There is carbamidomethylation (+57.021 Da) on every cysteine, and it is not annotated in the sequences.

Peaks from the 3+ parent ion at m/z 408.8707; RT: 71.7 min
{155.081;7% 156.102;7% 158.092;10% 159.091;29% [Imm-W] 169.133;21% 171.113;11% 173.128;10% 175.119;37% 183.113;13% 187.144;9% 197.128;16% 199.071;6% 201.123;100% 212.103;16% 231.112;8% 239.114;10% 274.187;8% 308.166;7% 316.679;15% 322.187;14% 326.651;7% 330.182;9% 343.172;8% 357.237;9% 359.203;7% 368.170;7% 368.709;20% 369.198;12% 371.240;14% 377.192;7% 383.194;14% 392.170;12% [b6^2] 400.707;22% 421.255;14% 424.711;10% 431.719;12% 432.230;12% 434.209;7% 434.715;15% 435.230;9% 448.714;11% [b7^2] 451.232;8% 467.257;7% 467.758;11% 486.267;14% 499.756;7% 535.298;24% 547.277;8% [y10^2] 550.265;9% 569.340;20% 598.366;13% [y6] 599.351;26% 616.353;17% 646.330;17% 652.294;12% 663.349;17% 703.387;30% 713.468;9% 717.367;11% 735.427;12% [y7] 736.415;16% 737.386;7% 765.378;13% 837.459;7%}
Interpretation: MGDWHRLPVGG
Match confidence: high
Theoretical neutral mass: 1223.5870 Da; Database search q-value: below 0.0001; Organism: Ruegeria pomeroyi; Observed mass: 1223.590 Da

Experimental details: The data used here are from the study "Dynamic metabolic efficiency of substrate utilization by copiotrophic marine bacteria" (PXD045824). Species listed for the study: Alteromonas macleodii and Ruegeria pomeroyi DSS-3. The sample: strain: DSS-3; material: cells; medium: glucose + acetate. Enzymatic digestion was performed using trypsin. Which instrument? Orbitrap Fusion.